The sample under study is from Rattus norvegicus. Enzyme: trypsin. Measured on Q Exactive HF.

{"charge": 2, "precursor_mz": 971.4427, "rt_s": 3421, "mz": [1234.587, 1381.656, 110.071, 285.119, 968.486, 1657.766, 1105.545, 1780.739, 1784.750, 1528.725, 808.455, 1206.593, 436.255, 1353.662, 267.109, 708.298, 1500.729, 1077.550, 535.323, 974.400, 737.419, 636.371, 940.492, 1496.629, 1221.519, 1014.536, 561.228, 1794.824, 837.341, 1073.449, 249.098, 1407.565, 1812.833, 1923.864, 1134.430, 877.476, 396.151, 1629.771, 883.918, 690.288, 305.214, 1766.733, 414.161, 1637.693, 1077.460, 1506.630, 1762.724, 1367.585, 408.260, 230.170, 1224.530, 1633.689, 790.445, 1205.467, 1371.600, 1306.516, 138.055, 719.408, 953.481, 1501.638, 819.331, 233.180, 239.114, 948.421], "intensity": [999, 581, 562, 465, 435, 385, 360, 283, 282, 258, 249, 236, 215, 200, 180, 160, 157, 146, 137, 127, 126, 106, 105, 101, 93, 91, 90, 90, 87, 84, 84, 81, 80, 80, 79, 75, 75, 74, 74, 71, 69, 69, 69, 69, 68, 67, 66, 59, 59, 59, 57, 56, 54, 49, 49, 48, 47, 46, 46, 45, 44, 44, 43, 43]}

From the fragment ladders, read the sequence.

The uncharged mass of the precursor at m/z 971.4427 (2+) is 1940.871 Da.

Starting from water plus a proton (19.018), the y series reads from the C-terminus:
y2 285.119: +266.101 = perhaps E + H (order unknown)
y3 414.161: +129.042 = E
y4 561.228: +147.067 = F
y5 708.298: +147.070 = F
y6 837.341: +129.043 = E
y7 974.400: +137.059 = H
y8 1134.430: +160.030 = C(+57.02)
y9 1205.467: +71.037 = A
y10 1306.516: +101.049 = T
y11 1407.565: +101.049 = T
y12 1506.630: +99.065 = V
End of the y ladder to MH+: 435.25 = M with the terminal +304.21

b ladder as read from the N-terminus, with a proton (1.007) as the base:
b1 436.255: +435.248 = M with the terminal +304.21
b2 535.323: +99.068 = V
b3 636.371: +101.048 = T
b4 737.419: +101.048 = T
b5 808.455: +71.036 = A
b6 968.486: +160.031 = C(+57.02)
b7 1105.545: +137.059 = H
b8 1234.587: +129.042 = E
b9 1381.656: +147.069 = F
b10 1528.725: +147.069 = F
b11 1657.766: +129.041 = E
b12 1794.824: +137.058 = H
From the last b ion up to MH+ less water: 129.04 = E

Sequence matched: (tmtpro)-MVTTAC(cam)HEFFEHE (theoretical mass 1940.872 Da).

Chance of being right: 99%
Assigned peaks:
y2 285.12
y3 414.16
y4 561.23
y5 708.30
y6 837.34
y7 974.40
y8 1134.43
y9 1205.47
y10 1306.52
y11 1407.57
y12 1506.63
b1 436.26
b2 535.32
b3 636.37
b4 737.42
b5 808.46
b6 968.49
b7 1105.55
b8 1234.59
b9 1381.66
b10 1528.73
b11 1657.77
b12 1794.82
y2-H2O 267.11
y3-H2O 396.15
y5-H2O 690.29
y6-H2O 819.33
b4-H2O 719.41
b5-H2O 790.45
a1 408.26
a6 940.49
a7 1077.55
a8 1206.59
a9 1353.66
a10 1500.73
a11 1629.77
imm(H) 110.07
tag ion 305.21